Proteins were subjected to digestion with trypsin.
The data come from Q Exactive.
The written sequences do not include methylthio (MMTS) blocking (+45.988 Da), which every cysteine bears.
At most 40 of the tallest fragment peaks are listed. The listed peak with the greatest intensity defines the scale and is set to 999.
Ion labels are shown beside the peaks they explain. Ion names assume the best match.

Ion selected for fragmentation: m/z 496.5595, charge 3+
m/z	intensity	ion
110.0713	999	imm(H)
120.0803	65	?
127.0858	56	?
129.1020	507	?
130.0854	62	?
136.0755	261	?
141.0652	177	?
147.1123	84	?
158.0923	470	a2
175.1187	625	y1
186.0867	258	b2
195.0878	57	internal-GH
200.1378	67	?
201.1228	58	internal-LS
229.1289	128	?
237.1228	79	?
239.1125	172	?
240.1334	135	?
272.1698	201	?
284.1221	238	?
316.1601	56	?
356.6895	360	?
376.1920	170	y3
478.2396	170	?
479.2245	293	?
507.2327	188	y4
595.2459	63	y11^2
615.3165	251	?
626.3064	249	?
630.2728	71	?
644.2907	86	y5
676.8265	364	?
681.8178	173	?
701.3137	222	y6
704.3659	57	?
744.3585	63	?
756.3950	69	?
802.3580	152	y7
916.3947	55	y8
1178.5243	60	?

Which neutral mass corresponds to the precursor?
Applying (m/z − 1.00728) × 3 yields 1486.657 Da.

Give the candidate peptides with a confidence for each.
NALSGENTGHMSNR (99%)